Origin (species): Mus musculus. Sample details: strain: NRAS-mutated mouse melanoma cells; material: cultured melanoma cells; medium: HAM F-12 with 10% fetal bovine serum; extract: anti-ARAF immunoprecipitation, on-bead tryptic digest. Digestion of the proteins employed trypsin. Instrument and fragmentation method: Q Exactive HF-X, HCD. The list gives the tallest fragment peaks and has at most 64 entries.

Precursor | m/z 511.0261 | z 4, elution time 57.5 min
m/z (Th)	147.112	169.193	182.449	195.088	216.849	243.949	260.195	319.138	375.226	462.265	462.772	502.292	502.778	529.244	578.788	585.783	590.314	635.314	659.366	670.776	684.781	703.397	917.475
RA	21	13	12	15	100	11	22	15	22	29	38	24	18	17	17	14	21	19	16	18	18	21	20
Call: SNGHIYDNRIVLNGIDLK
How sure: very likely, 90%
Formula: C89H145N27O28
Calculated monoisotopic mass: 2040.0752 Da
Precursor mass error: +0.0 ppm
Matched intensity: 25%
Bond coverage: 7 of 17
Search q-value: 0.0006
From protein: UDP-N-acetylglucosamine--peptide N-acetylglucosaminyltransferase 110 kDa subunit (Ogt, Q8CGY8)
Residues whose order the peaks leave open: S1-R9, N13-I15
Fragment assignments:
147.112	y1
260.195	y2
375.226	y3
529.244	b9(2+)
585.783	b10(2+)
635.314	b11(2+)
659.366	y6